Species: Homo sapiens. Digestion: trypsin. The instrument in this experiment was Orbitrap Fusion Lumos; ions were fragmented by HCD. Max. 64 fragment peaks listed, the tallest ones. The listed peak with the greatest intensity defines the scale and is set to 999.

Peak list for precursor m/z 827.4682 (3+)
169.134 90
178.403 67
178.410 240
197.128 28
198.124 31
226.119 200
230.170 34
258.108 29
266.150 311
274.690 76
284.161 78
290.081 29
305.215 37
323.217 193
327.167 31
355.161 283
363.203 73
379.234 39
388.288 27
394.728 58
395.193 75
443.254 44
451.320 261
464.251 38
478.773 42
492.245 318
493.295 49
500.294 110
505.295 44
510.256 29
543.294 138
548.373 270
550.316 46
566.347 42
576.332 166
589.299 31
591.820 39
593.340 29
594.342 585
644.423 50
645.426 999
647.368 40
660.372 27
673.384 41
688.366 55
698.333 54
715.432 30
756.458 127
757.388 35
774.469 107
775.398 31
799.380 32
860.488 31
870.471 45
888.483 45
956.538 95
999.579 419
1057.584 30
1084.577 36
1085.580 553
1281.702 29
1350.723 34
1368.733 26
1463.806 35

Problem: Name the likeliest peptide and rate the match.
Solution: [+304.2071]-STTPPPAEPVSLPQEPPK[+304.2071] (confidence 99%)

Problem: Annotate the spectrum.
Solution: 169.134 (int PV-CO); 197.128 (int PV); 198.124 (int PQ-CO); 226.119 (int PQ); 258.108 (int QE); 266.150 (int PPA); 274.690 (y2^2+); 284.161 (int PVS); 305.215 (tag ion); 323.217 (y3^2+); 355.161 (int PQE); 363.203 (int PPPA); 395.193 (int PPAE); 443.254 (y5-NH3^2+); 451.320 (y1); 492.245 (int PPPAE); 493.295 (b2); 500.294 (y6^2+); 548.373 (y2); 566.347 (a3); 576.332 (b3-H2O); 589.299 (int PPPAEP); 594.342 (b3); 645.426 (y3); 673.384 (b4-H2O); 756.458 (y4-H2O); 774.469 (y4); 956.538 (b7); 999.579 (y6); 1057.584 (a8); 1085.580 (b8); 1281.702 (b10); 1350.723 (b11-H2O); 1368.733 (b11); 1463.806 (b12-H2O)

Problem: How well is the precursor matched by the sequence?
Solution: The theoretical value, m/z 827.4679, yields a relative error of +0.3 ppm.